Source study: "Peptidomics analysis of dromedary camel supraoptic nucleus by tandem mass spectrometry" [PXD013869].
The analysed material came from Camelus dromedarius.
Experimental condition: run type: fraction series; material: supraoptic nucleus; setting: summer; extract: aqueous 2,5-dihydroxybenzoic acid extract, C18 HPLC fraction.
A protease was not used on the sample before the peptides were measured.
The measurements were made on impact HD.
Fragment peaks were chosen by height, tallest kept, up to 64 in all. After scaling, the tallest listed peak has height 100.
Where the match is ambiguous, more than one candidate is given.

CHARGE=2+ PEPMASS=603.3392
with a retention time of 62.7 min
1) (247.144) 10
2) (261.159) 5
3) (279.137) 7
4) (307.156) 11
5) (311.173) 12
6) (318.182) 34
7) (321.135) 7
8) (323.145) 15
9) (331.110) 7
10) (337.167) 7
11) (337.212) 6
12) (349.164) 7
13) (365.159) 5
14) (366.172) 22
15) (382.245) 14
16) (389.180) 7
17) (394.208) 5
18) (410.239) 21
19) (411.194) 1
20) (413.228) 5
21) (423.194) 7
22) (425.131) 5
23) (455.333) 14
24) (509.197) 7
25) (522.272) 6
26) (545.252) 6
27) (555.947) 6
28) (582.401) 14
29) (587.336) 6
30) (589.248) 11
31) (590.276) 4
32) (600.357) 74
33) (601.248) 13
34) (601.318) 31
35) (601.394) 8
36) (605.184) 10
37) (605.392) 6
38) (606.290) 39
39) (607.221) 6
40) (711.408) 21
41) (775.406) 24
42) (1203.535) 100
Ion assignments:
* 279.137 = y2 +M[Oxidation]L
* 366.172 = y3 +S
* 522.272 = y5 +GV
* 775.406 = y8 +PGV
* 247.144 = b2 +FV
* 318.182 = b3 +A
* 711.408 = y8-CH4SO
Peptide matches:
1) FVALPGVGVSM[Oxidation]L 99%
Modified residues: oxidation on M11
Chemical formula: C56H92N12O15S
Theoretical neutral mass: 1204.6526 Da
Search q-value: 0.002
Protein match: Cytochrome c oxidase subunit (Cadr_000028045, A0A5N4C8C2)
Precursor neutral mass: 1204.664 Da
Stretches of unproven order: F1-V2, P5-V7, G8-V9, M11-L12